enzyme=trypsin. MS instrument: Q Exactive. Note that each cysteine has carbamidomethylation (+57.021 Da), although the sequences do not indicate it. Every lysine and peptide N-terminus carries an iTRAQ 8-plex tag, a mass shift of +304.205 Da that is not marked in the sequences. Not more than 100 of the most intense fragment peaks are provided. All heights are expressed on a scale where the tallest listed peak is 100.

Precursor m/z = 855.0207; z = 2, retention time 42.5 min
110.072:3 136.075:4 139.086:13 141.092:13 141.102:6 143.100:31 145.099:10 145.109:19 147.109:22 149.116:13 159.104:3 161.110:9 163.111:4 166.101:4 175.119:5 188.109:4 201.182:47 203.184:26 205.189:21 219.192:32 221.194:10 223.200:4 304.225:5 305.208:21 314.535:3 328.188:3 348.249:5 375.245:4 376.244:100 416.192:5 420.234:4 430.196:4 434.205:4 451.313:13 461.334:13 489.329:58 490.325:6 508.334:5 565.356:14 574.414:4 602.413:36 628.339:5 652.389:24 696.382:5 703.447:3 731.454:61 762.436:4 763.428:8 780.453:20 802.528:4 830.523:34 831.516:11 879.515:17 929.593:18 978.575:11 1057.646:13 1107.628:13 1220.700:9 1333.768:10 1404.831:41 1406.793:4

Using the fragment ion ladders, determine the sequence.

From precursor m/z 855.0207 and charge 2+, the neutral mass comes to 1708.027 Da.

Take water plus a proton (19.018) as the start and read the y series from the C-terminus:
y1 451.313: +432.295 = K(+304.21)
y2 508.334: +57.021 = G
y3 565.356: +57.022 = G
y4 652.389: +87.033 = S
y5 780.453: +128.064 = Q
y6 879.515: +99.062 = V
y7 978.575: +99.060 = V
y8 1107.628: +129.053 = E
y9 1220.700: +113.072 = L/I
y10 1333.768: +113.068 = L/I
From the end of the y ladder to the whole peptide (MH+): 375.27 = A with the terminal +304.21

Reading the b ions from the N-terminus, with a proton (1.007) as the start:
b1 376.244: +375.237 = A with the terminal +304.21
b2 489.329: +113.085 = L/I
b3 602.413: +113.084 = L/I
b4 731.454: +129.041 = E
b5 830.523: +99.069 = V
b6 929.593: +99.070 = V
b7 1057.646: +128.053 = Q

Record: peptide ALLEVVQSGGK, matched; mass 1708.034 Da, calculated. Note that the steps do not separate L from I.

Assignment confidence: 0.99
Annotation:
- 376.24: b(1)
- 731.45: b(4)
- 489.33: b(2)
- 602.41: b(3)
- 830.52: b(5)
- 652.39: y(4)
- 305.21: intact tag
- 780.45: y(5)
- 929.59: b(6)
- 879.52: y(6)
- 565.36: y(3)
- 451.31: y(1)
- 1107.63: y(8)
- 1057.65: b(7)
- 461.33: a(2)
- 978.58: y(7)
- 1333.77: y(10)
- 1220.70: y(9)
- 763.43: y(5)-17
- 490.33: y(2)-18
- 508.33: y(2)
- 348.25: a(1)
- 574.41: a(3)
- 802.53: a(5)
- 762.44: y(5)-18